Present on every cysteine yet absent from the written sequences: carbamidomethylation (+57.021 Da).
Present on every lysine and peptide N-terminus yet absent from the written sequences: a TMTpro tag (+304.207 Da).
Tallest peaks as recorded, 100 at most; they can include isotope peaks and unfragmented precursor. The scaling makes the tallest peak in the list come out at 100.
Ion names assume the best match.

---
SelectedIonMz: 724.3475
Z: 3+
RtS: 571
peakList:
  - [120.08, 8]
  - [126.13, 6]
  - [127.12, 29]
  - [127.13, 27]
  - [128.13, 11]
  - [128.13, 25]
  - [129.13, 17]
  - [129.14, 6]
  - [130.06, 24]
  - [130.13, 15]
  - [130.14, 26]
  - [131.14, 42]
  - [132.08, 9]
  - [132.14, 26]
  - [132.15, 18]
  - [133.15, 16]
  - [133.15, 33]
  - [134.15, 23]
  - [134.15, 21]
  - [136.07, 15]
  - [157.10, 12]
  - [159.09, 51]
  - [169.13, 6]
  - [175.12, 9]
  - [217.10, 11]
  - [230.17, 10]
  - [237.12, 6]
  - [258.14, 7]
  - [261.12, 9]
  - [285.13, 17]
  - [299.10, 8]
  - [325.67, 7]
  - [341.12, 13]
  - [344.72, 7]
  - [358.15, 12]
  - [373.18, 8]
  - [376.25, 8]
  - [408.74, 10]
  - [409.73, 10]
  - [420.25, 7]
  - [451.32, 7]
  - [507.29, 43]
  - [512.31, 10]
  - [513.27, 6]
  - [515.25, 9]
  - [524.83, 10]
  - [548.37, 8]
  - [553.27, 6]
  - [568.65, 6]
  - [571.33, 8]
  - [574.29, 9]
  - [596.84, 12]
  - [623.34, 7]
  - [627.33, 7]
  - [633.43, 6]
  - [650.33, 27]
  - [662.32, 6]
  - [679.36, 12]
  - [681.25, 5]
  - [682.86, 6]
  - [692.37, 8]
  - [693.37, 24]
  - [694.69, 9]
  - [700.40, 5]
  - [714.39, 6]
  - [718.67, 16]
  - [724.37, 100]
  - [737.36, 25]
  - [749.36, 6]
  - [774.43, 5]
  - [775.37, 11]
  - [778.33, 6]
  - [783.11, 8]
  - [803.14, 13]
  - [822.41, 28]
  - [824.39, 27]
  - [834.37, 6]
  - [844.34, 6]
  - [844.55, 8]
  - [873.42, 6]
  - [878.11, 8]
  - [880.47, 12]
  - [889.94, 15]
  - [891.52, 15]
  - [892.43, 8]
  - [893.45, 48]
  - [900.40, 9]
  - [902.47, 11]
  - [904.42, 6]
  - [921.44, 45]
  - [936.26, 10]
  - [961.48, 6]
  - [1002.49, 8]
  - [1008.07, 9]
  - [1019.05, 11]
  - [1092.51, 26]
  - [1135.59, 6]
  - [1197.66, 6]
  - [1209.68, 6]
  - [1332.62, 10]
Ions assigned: 126.13 tag reporter, 127.12 tag reporter, 127.13 tag reporter, 128.13 tag reporter, 128.13 tag reporter, 129.13 tag reporter, 129.14 tag reporter, 130.13 tag reporter, 130.14 tag reporter, 131.14 tag reporter, 132.14 tag reporter, 132.15 tag reporter, 133.15 tag reporter, 133.15 tag reporter, 134.15 tag reporter, 134.15 tag reporter, 136.07 immonium Y, 159.09 immonium W, 175.12 y1, 325.67 y6^2+, 358.15 int. WGN, 373.18 y4-NH3, 376.25 b1, 507.29 b2, 553.27 y5, 650.33 y6, 693.37 b3, 718.67 p-NH3^3+, 737.36 y7, 822.41 b4, 824.39 y8, 893.45 b5, 904.42 y9-NH3, 921.44 y9, 1092.51 y11
Top candidate: AMWEAWGNPSSPYSAGR
Match confidence: 0.99
PTMs: only the fixed ones
Calculated mass: 2170.0227 Da
Precursor error: -0.9 ppm
Protein: Selenocysteine lyase (SCLY, Q96I15)
Position in protein: 53-69
Protein's organism: Homo sapiens
Order not shown by the fragments: G7-N8, Y13-G16

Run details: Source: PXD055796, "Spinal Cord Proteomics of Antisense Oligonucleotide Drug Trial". Organism: Homo sapiens. Sample conditions: run type: fraction series; material: spinal cord tissue; extract: high-pH reversed-phase peptide fraction; fraction: 06. The sample was digested using trypsin. Measured on Orbitrap Astral (HCD).